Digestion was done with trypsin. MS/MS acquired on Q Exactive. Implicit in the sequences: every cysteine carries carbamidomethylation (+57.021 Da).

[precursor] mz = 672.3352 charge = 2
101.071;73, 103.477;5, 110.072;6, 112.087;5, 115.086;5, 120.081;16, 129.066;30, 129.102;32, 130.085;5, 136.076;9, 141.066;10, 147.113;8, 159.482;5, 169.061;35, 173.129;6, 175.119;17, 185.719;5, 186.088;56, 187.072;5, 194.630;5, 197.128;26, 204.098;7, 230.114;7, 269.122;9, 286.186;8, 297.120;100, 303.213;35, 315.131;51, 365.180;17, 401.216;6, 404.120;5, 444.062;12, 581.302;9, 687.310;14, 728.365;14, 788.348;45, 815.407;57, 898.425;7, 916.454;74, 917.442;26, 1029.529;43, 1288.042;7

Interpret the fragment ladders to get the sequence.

Precursor record: m/z 672.3352 | charge 2+ | neutral mass 1342.656 Da.

y ions: C-terminus first, starting mass water plus a proton (19.018):
y1 147.113: +128.095 = K
y2 303.213: +156.100 = R
y4 581.302: +278.089 = possibly D + Y, or F + M, or M + M(+15.99) (order not shown)
y5 728.365: +147.063 = F
y6 815.407: +87.042 = S
y7 916.454: +101.047 = T
y8 1029.529: +113.075 = L/I
Interval from the last y ion to the full peptide (MH+): 314.13 = possibly Q + W (order not shown)

b ions: N-terminus first, starting mass one proton (1.007):
b(n) 187.072: +186.065 = possibly W, or A + D, or E + G (order not shown)
b(n) 315.131: +128.059 = Q

What the steps support is <186.065>QLTSF<278.089>RK; they leave the rest open. Leu and Ile weigh the same, so both are written L.

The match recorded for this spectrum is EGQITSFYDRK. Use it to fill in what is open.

EG accounts for the 186.065 gap (calc. 186.064).
YD accounts for the 278.089 gap (calc. 278.090).
Peptide mass: 1342.652 Da (calculated).

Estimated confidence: 0.99
Interpreted peaks:
Imm-Q 101.07
Imm-R-NH3 112.09
Imm-F 120.08
y1-H2O 129.10
y1-NH3 130.09
Imm-Y 136.08
y1 147.11
b2-H2O 169.06
int GQ 186.09
b2 187.07
y2-NH3 286.19
b3-H2O 297.12
y2 303.21
b3 315.13
y3-NH3 401.22
y4 581.30
y5 728.37
y6 815.41
y7-H2O 898.43
y7 916.45
y8 1029.53